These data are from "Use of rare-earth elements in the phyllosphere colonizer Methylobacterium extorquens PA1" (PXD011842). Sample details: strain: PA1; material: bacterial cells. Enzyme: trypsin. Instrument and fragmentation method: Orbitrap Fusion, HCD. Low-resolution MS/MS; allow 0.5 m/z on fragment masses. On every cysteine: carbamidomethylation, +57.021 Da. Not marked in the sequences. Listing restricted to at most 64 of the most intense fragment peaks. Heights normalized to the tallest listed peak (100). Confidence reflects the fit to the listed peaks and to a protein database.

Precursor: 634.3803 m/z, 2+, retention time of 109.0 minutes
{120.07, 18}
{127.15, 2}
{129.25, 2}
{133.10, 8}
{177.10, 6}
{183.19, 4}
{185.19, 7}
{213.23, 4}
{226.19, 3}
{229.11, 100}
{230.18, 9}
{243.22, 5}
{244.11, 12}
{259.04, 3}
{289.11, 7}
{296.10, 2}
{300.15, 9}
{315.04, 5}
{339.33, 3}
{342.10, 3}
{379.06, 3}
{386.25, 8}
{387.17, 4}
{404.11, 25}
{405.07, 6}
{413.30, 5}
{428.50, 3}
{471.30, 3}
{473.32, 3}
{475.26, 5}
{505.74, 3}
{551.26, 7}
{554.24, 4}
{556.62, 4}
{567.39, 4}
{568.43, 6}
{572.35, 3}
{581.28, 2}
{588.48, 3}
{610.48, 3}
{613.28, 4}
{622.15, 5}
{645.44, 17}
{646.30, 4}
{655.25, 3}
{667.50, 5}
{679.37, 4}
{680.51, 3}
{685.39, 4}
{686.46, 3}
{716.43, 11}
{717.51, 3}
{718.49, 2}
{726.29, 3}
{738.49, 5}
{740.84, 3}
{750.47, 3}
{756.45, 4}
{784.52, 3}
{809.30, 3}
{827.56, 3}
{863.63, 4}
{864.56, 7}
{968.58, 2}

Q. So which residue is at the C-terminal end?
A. L/I, leucine or isoleucine.

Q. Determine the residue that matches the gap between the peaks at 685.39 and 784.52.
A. It works out to 99.13, which fits valine (V) (residue mass 99.07).

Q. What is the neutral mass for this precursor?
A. Result 1266.746 Da; calc: (m/z − 1.00728) × 2.

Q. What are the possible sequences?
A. LVTLEEVLAAPL
How sure: 0.98

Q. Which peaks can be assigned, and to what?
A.
185.19: a2
213.23: b2
229.11: y2
296.10: b3-H2O
300.15: y3
667.50: b6-H2O
685.39: b6
784.52: b7
968.58: b9

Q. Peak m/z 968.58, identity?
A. The signal at m/z 968.58 corresponds to b9, namely the first 9 residues (LVTLEEVLA), charge 1+.